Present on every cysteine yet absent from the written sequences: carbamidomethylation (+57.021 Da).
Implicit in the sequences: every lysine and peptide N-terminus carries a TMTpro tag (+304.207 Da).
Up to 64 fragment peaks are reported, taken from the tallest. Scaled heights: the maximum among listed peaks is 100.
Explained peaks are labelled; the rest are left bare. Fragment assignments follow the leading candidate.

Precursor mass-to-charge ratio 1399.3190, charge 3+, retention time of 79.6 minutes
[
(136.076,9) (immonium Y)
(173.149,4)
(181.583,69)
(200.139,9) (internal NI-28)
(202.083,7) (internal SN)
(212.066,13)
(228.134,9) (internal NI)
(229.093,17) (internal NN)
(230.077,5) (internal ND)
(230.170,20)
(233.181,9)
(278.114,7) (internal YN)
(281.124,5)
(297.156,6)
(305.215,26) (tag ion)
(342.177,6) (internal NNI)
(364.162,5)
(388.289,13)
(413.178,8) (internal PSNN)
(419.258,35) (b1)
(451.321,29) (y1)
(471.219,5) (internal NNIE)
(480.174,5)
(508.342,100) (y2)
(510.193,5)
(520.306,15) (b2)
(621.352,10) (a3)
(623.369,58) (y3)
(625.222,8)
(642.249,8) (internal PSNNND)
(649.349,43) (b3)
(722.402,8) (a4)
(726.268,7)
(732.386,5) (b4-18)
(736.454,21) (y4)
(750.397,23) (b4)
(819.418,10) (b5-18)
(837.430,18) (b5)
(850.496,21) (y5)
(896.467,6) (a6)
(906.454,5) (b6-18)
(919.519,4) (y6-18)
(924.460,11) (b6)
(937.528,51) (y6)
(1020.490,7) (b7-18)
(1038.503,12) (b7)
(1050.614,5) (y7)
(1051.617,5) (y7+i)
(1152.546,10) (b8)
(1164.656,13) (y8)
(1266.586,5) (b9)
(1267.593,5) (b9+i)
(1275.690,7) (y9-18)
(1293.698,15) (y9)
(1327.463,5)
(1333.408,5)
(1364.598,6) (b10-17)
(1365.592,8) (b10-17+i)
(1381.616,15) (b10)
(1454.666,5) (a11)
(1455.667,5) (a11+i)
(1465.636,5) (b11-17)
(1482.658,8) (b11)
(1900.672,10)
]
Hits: {"NTETSSNNNDTPSNNNDTSSYNNIENISNIDGK": "99%"}
Formula: C156[13C]14H269N47[15N]4O72
Calculated monoisotopic mass: 4194.9307 Da
Mass error: +1.1 ppm
Intensity explained: 79%
Bond coverage: 20 of 32
Organism: Plasmodium falciparum
Residues whose order the peaks leave open: P12-I24

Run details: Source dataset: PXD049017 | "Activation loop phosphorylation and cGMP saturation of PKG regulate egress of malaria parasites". The biological material was derived from Plasmodium falciparum 3D7. Sample conditions: strain: 3D7; material: schizonts; treatment: compound 2 for 2 h then washout for 15 min; extract: phosphopeptides (SMOAC TiO2 and Fe-NTA), high pH reversed-phase fraction; tmt mix: PKG-GFP control, pkg T695A and pkg T695E lines (rapamycin treated), 3 biological x 2 technical replicates; fraction: 4. Digestion of the proteins employed trypsin. Fragment spectra were generated by HCD and measured on Orbitrap Eclipse.